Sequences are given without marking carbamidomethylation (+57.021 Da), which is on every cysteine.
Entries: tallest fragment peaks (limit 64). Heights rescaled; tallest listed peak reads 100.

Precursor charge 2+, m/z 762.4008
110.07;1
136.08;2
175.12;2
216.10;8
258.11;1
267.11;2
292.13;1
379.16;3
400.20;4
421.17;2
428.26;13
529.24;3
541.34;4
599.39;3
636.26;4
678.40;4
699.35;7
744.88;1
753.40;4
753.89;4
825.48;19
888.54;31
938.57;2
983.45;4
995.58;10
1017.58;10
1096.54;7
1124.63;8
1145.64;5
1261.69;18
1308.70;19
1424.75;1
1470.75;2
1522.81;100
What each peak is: 110.07 is imm. H, 136.08 is imm. Y, 175.12 is y1, 216.10 is b2, 258.11 is int QE, 292.13 is int QY, 379.16 is b3, 421.17 is int YQE, 428.26 is y4, 541.34 is y5, 636.26 is b5, 678.40 is y6, 753.89 is p-NH3++, 888.54 is y8, 983.45 is b8, 1017.58 is y9, 1096.54 is b9, 1145.64 is y10, 1308.70 is y11
Call: SQYQEPIHLPGVR (prob. 0.99)
Elemental formula: C68H106N20O20
Calculated monoisotopic mass: 1522.7892 Da
Precursor mass error: -1.4 ppm
Share of listed intensity explained: 40%
Bond coverage: 8 of 12
Species: Mus musculus
Measured neutral mass: 1522.787 Da
Specificity: one end was not made by the enzyme

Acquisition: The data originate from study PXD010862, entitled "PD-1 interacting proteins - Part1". The sample analysed here came from Mus musculus. Experimental condition: material: CD4+ effector T cells; extract: Strep-Tactin affinity purification of PD-1 complexes. Protease for the digest: trypsin. The instrument used was Orbitrap Fusion Lumos. Fragments with a clear isotope pattern were recalculated as singly charged ions.